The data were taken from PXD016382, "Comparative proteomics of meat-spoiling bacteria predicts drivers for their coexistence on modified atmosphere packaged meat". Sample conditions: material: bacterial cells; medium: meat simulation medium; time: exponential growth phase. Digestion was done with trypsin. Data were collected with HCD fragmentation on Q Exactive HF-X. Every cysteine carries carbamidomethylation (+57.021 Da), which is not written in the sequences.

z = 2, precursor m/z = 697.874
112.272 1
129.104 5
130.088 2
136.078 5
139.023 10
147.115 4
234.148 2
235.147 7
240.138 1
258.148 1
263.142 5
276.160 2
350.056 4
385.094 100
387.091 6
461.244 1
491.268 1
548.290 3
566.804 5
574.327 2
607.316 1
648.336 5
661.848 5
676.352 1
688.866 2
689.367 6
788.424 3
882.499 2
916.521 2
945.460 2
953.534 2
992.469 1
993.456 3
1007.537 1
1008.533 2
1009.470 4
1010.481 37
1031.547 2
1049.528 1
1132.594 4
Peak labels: 147.115 (y1 +K); 276.160 (y2 +E); 461.244 (y4 +NA); 574.327 (y5 +I); 788.424 (y7 +VD); 916.521 (y8 +K); 1031.547 (y9 +D); 1132.594 (y10 +T); 566.804 (y10^2+); 648.336 (y11^2+ +Y); 263.142 (b2 +VY); 607.316 (b5 +TDK); 129.104 (y1-18); 130.088 (y1-17); 258.148 (y2-18); 235.147 (a2); 688.866 (p-18^2+); 136.078 (imm. Y)
Match: VYTDKVDINAEK
Confidence: 0.99
Explained intensity: 23%
Bonds covered: 9 of 11
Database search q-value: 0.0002
Observed mass: 1393.733 Da
Order not fixed by the main ion series: V6-D7, N9-A10